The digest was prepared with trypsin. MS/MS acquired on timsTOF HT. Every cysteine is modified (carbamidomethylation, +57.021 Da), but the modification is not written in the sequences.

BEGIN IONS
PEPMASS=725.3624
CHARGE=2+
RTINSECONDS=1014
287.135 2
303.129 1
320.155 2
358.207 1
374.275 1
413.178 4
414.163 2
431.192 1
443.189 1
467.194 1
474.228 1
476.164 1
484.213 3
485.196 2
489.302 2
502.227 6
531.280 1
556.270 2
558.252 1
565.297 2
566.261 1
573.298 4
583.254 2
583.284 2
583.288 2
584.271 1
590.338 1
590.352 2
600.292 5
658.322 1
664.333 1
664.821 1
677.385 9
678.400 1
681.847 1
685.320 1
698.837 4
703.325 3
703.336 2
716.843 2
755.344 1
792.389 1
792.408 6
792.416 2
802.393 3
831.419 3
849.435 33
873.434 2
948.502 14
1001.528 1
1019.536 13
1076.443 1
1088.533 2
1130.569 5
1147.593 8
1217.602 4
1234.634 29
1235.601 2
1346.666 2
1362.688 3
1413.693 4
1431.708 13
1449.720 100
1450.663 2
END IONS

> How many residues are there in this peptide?
The peptide has 14 residues.

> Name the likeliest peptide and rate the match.
SQSQAVGDSTDKVK (very high)

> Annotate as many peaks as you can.
287.14 (SQA internal); 303.13 (b3); 374.28 (y3); 413.18 (b4-18); 414.16 (b4-17); 431.19 (b4); 474.23 (a5); 484.21 (b5-18); 485.20 (b5-17); 489.30 (y4); 502.23 (b5); 565.30 (y11-18^2+); 583.28 (b6-18); 584.27 (b6-17); 590.35 (y5); 658.32 (b7); 677.39 (y6); 681.85 (y13^2+); 716.84 (parent-17^2+); 755.34 (b8-18); 792.41 (y7); 831.42 (y8-18); 849.44 (y8); 948.50 (y9); 1001.53 (y10-18); 1019.54 (y10); 1076.44 (b11); 1130.57 (y11-17); 1147.59 (y11); 1217.60 (y12-17); 1234.63 (y12); 1362.69 (y13); 1449.72 (parent)

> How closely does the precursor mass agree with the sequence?
The calculated m/z is 725.3626, so the error is -0.3 ppm.

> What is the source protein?
Chaperonin GroEL (groL, A0A3M7TK91), residues 132 to 145.

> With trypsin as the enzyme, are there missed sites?
1 in total, after K12.